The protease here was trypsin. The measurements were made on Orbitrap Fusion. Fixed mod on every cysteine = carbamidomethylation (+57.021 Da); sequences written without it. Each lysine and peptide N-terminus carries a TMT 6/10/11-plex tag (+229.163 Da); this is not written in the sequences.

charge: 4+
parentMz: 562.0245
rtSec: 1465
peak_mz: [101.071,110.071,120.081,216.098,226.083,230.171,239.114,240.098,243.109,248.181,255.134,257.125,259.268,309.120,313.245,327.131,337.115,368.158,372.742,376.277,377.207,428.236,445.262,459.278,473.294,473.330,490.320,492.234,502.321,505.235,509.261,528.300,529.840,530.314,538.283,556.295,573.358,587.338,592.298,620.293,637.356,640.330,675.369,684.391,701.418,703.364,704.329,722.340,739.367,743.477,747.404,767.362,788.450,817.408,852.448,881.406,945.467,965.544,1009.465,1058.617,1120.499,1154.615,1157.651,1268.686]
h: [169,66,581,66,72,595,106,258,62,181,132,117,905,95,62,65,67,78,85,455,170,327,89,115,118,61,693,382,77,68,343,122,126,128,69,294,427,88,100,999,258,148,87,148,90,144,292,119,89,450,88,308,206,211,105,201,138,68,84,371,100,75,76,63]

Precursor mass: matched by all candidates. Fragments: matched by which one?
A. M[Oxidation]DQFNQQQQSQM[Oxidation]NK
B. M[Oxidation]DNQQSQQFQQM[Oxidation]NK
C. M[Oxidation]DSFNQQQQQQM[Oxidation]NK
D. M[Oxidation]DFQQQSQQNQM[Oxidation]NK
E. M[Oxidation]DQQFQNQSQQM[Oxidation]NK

Which one? A, M[Oxidation]DQFNQQQQSQM[Oxidation]NK. b and y ions matched: 10 for A, 5 for B, 6 for C, 6 for D and 6 for E.

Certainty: 99%
Interpreted peaks:
* 376.28 = y1+
* 490.32 = y2+
* 637.36 = y3+
* 852.45 = y5+
* 377.21 = b1+
* 492.23 = b2+
* 620.29 = b3+
* 767.36 = b4+
* 881.41 = b5+
* 1009.47 = b6+
* 473.29 = y2-NH3+
* 573.36 = y3-CH4SO+
* 701.42 = y4-CH4SO+
* 747.40 = y4-H2O+
* 788.45 = y5-CH4SO+
* 428.24 = b2-CH4SO+
* 556.30 = b3-CH4SO+
* 703.36 = b4-CH4SO+
* 817.41 = b5-CH4SO+
* 945.47 = b6-CH4SO+
* 1120.50 = b7-NH3+
* 592.30 = a3+
* 739.37 = a4+
* 101.07 = imm(Q)
* 120.08 = imm(F)
* 230.17 = whole tag